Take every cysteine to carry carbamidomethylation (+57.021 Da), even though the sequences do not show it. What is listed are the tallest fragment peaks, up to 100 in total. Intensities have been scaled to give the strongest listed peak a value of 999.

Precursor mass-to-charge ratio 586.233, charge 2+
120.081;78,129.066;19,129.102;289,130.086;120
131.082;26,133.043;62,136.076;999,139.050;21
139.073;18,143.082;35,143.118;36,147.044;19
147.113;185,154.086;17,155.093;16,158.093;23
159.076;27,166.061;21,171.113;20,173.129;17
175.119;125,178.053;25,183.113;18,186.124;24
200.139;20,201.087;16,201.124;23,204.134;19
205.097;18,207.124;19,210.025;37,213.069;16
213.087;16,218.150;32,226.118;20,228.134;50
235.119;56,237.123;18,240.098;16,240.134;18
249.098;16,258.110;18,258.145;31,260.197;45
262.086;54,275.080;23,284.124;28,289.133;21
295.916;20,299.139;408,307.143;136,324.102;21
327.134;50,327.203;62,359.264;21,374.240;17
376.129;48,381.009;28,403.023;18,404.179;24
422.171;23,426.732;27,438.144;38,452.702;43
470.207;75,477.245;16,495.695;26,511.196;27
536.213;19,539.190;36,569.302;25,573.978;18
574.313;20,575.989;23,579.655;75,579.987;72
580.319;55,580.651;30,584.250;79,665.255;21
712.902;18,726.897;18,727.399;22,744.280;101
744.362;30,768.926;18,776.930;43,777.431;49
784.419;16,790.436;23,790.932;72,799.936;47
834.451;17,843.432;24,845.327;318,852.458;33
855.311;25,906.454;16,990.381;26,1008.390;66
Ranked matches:
1. YYTCNYCK (confidence 99%)
Formula: C51H70N12O16S2
Matched intensity: 58%
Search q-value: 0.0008
Source protein: Zinc finger protein 840 (ZNF840P, A6NDX5)
Protein positions: 304-311
Species: Homo sapiens
Precursor neutral mass: 1170.451 Da
Order taken from the database: none
Peaks accounted for: 147.113 (y1); 307.143 (y2); 470.207 (y3); 584.250 (y4); 744.280 (y5); 845.327 (y6); 1008.390 (y7); 327.134 (b2); 129.102 (y1-H2O); 130.086 (y1-NH3); 289.133 (y2-H2O); 990.381 (y7-H2O); 495.695 (y7-H2O²⁺); 299.139 (a2); 262.086 (internal-TC); 275.080 (internal-CN); 324.102 (internal-YC); 376.129 (internal-TCN); 438.144 (internal-CNY); 539.190 (internal-YTCN); 133.043 (imm. C(cam)); 136.076 (imm. Y)

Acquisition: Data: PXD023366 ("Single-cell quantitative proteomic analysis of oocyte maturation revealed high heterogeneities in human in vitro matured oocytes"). This sample is of Homo sapiens origin. Single-cell label-free proteomics compared human oocytes at the germinal vesicle (immature) stage with metaphase II oocytes matured in vitro or in vivo, to describe protein changes during maturation and heterogeneity of in vitro matured oocytes. Several oocytes were often taken from the same donor. Recorded for this sample: material: oocyte (single cell); time: metaphase II; treatment: in vivo maturation. Digestion of the proteins employed trypsin. Acquired on Q Exactive HF with HCD.